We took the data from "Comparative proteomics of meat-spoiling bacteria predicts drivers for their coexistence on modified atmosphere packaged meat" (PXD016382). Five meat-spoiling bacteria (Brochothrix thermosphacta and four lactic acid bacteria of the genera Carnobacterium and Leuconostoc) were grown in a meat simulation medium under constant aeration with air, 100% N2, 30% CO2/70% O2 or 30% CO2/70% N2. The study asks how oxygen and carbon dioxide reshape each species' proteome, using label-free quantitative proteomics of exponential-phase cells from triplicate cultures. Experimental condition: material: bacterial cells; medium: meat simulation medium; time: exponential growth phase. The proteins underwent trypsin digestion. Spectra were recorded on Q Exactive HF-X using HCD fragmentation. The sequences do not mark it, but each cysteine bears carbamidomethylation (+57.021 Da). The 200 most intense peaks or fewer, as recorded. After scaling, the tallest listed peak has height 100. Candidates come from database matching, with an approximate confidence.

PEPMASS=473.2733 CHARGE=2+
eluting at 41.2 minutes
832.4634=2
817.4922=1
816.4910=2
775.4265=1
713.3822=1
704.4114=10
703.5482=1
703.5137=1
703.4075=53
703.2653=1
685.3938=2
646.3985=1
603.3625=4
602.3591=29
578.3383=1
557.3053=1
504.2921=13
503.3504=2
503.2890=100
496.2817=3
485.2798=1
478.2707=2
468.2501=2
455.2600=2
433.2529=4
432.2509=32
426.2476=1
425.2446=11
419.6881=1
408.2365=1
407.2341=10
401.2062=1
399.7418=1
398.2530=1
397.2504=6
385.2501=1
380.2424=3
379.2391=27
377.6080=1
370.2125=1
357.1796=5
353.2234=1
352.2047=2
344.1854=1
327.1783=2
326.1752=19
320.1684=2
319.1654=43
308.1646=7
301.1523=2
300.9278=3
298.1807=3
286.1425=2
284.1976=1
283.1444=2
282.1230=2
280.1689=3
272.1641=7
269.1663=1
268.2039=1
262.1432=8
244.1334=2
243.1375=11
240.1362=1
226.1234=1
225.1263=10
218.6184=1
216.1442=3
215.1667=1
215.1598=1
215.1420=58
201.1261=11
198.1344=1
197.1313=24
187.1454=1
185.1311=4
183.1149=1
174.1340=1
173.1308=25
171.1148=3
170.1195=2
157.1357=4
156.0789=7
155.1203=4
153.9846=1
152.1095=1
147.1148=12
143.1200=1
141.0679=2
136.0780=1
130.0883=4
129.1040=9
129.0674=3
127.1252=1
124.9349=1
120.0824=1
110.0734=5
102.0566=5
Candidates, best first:
#1 ELTVALGDK, probability 99%
Modified residues: none
Precursor error: +15.0 ppm
Backbone bonds with an ion: 8 of 8
Source protein: Enolase (eno, A0A1D2K5L8)
Position in protein: 301-309
Taxon: Brochothrix thermosphacta
Neutral mass: 944.532 Da
Residues whose order the peaks leave open: none
Assigned peaks:
102.0566: a1
129.1040: y1-18
130.0883: y1-17
143.1200: int(VA-28)
147.1148: y1
157.1357: int(AL-28)
171.1148: int(VA)
173.1308: int(TV-28)
174.1340: int(TV-28) iso1
183.1149: int(TV-18)
185.1311: int(AL)
201.1261: int(TV)
215.1420: a2
216.1442: a2 iso1
225.1263: b2-18
243.1375: b2
244.1334: y2-18
262.1432: y2
272.1641: int(TVA)
286.1425: int(LGD)
301.1523: y3-18
319.1654: y3
320.1684: y3 iso1
326.1752: b3-18
327.1783: b3-18 iso1
344.1854: b3
352.2047: y7(2+)
357.1796: int(ALGD)
385.2501: int(LTVA)
399.7418: y8-18(2+)
425.2446: b4-18
426.2476: b4-18 iso1
432.2509: y4
433.2529: y4 iso1
485.2798: y5-18
496.2817: b5-18
503.2890: y5
504.2921: y5 iso1
602.3591: y6
603.3625: y6 iso1
685.3938: y7-18
703.4075: y7
704.4114: y7 iso1
816.4910: y8
817.4922: y8 iso1